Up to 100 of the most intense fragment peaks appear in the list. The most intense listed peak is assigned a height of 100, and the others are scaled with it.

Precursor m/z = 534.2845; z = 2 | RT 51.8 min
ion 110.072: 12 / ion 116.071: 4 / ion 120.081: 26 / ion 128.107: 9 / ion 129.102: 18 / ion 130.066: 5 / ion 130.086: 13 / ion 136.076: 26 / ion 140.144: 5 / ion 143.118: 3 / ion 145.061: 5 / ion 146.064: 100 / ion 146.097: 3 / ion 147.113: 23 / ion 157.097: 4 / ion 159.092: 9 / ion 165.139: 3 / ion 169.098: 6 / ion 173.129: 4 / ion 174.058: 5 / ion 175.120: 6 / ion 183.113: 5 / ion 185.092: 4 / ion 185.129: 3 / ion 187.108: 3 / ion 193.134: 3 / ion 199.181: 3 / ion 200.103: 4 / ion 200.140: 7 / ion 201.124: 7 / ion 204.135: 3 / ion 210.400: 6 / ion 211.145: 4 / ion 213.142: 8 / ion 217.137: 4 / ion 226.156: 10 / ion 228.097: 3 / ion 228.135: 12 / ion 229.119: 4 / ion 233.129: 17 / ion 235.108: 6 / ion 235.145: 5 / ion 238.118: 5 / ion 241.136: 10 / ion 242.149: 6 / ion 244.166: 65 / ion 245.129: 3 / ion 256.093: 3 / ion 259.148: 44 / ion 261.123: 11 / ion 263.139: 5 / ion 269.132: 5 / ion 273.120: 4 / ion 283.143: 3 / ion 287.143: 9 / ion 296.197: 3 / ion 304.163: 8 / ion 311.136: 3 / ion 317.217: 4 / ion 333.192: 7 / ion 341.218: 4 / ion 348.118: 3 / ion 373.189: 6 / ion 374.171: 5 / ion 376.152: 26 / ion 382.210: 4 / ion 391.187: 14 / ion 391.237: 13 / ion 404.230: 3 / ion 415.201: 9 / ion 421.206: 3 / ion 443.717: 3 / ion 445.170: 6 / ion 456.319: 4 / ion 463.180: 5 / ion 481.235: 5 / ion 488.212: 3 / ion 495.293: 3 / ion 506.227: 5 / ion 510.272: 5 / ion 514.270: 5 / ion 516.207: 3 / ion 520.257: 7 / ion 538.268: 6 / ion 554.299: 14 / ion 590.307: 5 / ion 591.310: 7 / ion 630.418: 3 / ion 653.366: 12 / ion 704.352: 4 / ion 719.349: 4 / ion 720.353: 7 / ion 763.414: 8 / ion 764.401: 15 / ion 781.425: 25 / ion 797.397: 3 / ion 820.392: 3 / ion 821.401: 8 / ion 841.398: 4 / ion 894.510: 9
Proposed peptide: [+26.0157]-M[+15.9949]IQVYFPK
Conf.: 90%
Competing matches: none in contention
Modified residues: an acetaldehyde adduct on the N-terminus and oxidation on M1
Theoretical neutral mass: 1066.5521 Da
Precursor mass error: +2.2 ppm
Explained intensity: 55%
Bonds covered: 7 of 7
Protein: Small ribosomal subunit protein mS22 (MRPS22, P82650)
Taxon: Homo sapiens
Observed mass: 1066.554 Da
Ions assigned: 120.081 -> imm. F; 129.102 -> y1-H2O; 130.086 -> y1-NH3; 136.076 -> imm. Y; 146.064 -> a1; 147.113 -> y1; 174.058 -> b1; 200.140 -> int(QV-CO); 226.156 -> y2-H2O; 228.135 -> int(QV); 235.145 -> int(VY-CO); 242.149 -> int(IQ); 244.166 -> y2; 245.129 -> int(FP); 259.148 -> a2; 263.139 -> int(VY); 269.132 -> b2-H2O; 287.143 -> b2; 341.218 -> int(IQV); 391.237 -> y3; 415.201 -> b3; 514.270 -> b4; 538.268 -> int(QVYF); 554.299 -> y4; 653.366 -> y5; 764.401 -> y6-NH3; 781.425 -> y6; 894.510 -> y7

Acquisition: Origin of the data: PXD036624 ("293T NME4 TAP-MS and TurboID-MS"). Sample origin: Homo sapiens. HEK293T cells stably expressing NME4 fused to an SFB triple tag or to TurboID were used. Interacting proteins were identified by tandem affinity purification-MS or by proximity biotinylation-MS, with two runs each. Conditions of this sample: strain: HEK293T; material: cells; treatment: bait: NME4. Digestion enzyme: trypsin. Fragment spectra were generated by HCD and measured on Q Exactive HF.